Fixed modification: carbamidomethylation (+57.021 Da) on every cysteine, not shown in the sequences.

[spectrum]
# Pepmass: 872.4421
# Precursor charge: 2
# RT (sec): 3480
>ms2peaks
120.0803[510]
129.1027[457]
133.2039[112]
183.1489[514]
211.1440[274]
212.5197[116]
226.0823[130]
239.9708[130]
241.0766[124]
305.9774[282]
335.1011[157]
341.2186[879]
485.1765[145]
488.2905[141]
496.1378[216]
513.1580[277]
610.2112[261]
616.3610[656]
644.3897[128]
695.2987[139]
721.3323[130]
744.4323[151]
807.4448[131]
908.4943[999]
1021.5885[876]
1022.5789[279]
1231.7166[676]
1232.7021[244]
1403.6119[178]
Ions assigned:
m/z 120.0803: F immonium
m/z 129.1027: y1-H2O
m/z 183.1489: int PL-CO
m/z 211.1440: int PL
m/z 226.0823: b2
m/z 341.2186: y3
m/z 488.2905: y4
m/z 496.1378: b5-NH3
m/z 513.1580: b5
m/z 610.2112: b6
m/z 616.3610: y10²⁺
m/z 644.3897: y5
m/z 807.4448: y6
m/z 908.4943: y7
m/z 1021.5885: y8
m/z 1231.7166: y10
Assignment: [Gln->pyro-Glu]-QNGDDPLLTYRFPPK
Assignment confidence: secure, 99%
Calculated mass: 1742.8628 Da
Precursor mass error: +3.9 ppm
Protein match: Prelamin-A/C (LMNA, P02545)
Organism: Homo sapiens
Precursor neutral mass: 1742.870 Da
Residues the ladder does not order: Q1-N2, G3-D5, P13-K15

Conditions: Sample organism: Homo sapiens. Sample conditions: run type: fraction series; material: kidney cortex biopsy, pooled; fraction: gel slice 11. The digestion used trypsin. Spectra were acquired on Q Exactive HF.